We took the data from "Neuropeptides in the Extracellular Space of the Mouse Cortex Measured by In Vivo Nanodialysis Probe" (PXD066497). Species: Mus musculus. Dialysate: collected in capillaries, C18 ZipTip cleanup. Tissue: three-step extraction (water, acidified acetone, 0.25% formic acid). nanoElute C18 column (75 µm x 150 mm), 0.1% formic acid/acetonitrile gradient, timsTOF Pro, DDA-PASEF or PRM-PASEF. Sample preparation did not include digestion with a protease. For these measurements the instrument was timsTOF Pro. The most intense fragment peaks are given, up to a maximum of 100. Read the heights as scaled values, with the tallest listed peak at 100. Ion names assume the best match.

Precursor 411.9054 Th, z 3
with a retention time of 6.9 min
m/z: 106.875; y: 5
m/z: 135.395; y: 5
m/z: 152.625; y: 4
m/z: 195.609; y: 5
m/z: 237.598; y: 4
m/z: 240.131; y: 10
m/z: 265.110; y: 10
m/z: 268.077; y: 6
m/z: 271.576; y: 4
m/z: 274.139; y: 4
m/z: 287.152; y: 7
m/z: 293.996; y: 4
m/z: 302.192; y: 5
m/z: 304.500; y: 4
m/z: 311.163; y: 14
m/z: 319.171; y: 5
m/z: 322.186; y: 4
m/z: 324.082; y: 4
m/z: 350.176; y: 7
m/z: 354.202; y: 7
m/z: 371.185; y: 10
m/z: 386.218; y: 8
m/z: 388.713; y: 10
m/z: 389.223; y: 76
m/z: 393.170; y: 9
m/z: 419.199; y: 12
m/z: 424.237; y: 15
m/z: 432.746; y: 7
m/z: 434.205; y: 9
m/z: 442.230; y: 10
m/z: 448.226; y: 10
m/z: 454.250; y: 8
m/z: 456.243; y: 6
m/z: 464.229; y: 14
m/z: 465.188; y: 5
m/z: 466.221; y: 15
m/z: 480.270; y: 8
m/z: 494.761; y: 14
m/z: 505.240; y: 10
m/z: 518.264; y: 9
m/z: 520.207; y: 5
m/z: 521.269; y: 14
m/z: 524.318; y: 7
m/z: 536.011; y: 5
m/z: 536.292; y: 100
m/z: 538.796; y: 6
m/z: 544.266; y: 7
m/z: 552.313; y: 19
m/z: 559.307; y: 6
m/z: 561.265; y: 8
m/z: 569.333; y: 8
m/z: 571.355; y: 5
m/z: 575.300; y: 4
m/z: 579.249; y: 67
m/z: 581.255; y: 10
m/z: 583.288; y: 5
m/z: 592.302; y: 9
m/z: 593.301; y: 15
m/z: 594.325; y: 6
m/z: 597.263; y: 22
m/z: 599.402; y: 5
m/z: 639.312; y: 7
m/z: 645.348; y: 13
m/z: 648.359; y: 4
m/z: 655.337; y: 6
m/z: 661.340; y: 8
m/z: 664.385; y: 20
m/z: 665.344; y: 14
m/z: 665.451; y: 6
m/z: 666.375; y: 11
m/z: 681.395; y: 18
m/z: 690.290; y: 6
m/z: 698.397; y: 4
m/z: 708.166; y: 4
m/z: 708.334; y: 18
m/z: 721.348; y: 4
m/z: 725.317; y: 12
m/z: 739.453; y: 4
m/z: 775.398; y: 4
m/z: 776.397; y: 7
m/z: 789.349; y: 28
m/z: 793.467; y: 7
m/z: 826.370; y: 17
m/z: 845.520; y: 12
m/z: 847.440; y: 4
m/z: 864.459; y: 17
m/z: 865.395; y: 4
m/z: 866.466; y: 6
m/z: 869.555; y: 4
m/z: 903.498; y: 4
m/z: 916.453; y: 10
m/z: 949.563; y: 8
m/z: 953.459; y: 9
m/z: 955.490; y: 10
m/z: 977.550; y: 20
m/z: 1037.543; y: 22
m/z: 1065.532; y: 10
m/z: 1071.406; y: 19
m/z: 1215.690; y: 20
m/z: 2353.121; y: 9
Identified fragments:
y2 +QR-(-0.98): 302.19
y3 +S: 389.22
y4 +F: 536.29
y5 +K: 664.39
y7 +AE: 864.46
y8 +I: 977.55
y6-NH3: 776.40
y7-NH3: 847.44
y8-H2O++: 480.27
b2-NH3: 240.13
b5-H2O: 552.31
b6-NH3: 681.40
Match: QKIAEKFSQR-(-0.98)
Conf.: high, 99%
Mods: amidation on the C-terminus
Chemical formula: C54H92N18O15
Calculated mass: 1232.6990 Da
Precursor error: -3.7 ppm
Bonds covered: 6 of 9
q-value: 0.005
From protein: Secretogranin-1 (Chgb, P16014)
Organism: Mus musculus
Neutral mass: 1232.694 Da